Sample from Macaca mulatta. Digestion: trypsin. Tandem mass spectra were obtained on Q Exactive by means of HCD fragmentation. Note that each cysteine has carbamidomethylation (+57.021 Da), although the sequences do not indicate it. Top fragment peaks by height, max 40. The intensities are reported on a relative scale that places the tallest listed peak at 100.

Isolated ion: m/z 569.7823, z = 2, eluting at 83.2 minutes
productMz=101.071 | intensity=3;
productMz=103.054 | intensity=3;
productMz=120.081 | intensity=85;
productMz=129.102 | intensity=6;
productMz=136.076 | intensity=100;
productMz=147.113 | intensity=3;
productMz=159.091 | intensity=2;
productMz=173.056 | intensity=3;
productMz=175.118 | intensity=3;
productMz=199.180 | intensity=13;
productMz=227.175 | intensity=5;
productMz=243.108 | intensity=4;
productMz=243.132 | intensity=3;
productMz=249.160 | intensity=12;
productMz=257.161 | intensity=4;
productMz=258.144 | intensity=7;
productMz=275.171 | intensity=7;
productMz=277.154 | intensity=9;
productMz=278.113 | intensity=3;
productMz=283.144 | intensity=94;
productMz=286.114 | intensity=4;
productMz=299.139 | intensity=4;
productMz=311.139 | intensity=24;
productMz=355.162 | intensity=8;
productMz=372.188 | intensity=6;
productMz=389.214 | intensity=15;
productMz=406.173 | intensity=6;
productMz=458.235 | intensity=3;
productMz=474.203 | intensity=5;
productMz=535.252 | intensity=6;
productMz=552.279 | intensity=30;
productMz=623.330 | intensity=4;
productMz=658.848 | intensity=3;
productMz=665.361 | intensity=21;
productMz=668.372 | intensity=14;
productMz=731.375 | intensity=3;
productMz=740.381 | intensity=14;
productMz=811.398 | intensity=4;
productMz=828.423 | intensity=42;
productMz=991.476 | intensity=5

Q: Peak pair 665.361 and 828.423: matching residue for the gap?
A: Subtraction gives 163.062, which matches the residue mass of tyrosine (Y) (163.063).

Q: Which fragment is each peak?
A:
y1	147.113
y2	275.171
y3	389.214
y4	552.279
y5	665.361
y6	828.423
b2	311.139
b3	474.203
y1-H2O	129.102
y2-H2O	257.161
y2-NH3	258.144
y3-NH3	372.188
y4-NH3	535.252
y6-NH3	811.398
a2	283.144
NQ internal	243.108
YI-CO internal	249.160
YI internal	277.154
YN internal	278.113
YNQ internal	406.173
imm. Q	101.071
imm. F	120.081
imm. Y	136.076

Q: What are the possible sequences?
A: FYYIYNQK (very strong, 99%)

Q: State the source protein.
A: Complement C3 (C3, H9EXI6), residues 242 to 249 (shared; other genes: 1).

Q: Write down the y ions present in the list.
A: y1, y2, y3, y4, y5 and y6.

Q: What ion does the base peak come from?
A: It is imm. Y at m/z 136.076: the immonium ion of tyrosine.

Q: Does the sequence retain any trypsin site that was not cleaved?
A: Missed sites: 0.